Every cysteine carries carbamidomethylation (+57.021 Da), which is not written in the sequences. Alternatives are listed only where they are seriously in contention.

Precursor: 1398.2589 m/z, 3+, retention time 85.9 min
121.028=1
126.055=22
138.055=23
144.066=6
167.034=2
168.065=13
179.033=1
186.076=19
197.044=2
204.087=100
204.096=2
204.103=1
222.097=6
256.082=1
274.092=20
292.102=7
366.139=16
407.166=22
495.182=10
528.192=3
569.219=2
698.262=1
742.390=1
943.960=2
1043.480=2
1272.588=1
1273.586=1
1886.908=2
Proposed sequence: unknown

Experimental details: The analysed material came from Homo sapiens. Spatial proteomics of human lumbar intervertebral discs from a young and an aged cadaver, sampling 11 locations (outer and inner annulus fibrosus, nucleus pulposus and transition zone) across three disc levels to build a reference proteome and describe age-related changes. The sample: material: intervertebral disc; extract: 4M guanidine hydrochloride extract, tryptic peptides; fraction: high pH reversed-phase fraction 2. The digest was prepared with trypsin. The instrument in this experiment was Orbitrap Fusion Lumos; ions were fragmented by HCD.